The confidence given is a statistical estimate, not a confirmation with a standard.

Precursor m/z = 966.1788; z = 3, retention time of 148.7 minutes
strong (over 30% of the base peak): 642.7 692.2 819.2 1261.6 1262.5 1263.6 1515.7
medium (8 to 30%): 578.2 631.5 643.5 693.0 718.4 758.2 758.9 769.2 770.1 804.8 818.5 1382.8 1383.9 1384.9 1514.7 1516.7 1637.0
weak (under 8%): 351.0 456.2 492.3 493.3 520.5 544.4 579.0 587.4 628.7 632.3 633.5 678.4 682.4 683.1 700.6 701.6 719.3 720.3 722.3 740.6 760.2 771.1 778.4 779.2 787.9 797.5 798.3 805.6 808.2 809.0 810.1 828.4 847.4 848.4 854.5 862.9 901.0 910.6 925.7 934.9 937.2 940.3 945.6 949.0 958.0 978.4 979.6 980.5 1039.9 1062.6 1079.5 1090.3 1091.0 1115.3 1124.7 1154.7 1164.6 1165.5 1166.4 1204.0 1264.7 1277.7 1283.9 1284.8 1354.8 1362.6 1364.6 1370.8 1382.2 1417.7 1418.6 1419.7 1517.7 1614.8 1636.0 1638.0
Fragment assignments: {"y4": 492.3, "y6": 718.4, "y7": 847.4, "y8": 978.4, "y11": 1261.6, "y11^2": 631.5, "y14": 1514.7, "y14^2": 758.2, "b1": 587.4, "b2": 700.6, "b5^2": 520.5, "b6^2": 578.2, "b7": 1283.9, "b7^2": 642.7, "b8": 1382.8, "b8^2": 692.2, "b9^2": 740.6, "b10^2": 769.2, "b11": 1636.0, "b11^2": 818.5, "y4 iso1": 493.3, "b2 iso1": 701.6, "y7 iso1": 848.4}
ID: (tmt)-K(tmt)IPLEDEVPGVPGEMEPEPGYR, 0.99
PTMs: a TMT 6/10/11-plex tag on the N-terminus and a TMT 6/10/11-plex tag on K1 | Chemical formula: C124[13C]8H208N28[15N]2O40S | Calculated monoisotopic mass: 2895.5094 Da | Intensity explained: 43% | Bonds covered: 13 of 21 | Species: Homo sapiens | Residues the ladder does not order: P3-E5, P12-E14, P17-E18, P19-R22

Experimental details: The origin of the sample is Homo sapiens. The sample was digested using trypsin. Fragmentation by CID; spectra measured on Orbitrap Fusion Lumos. The fragment scans are low resolution (about ±0.5 m/z).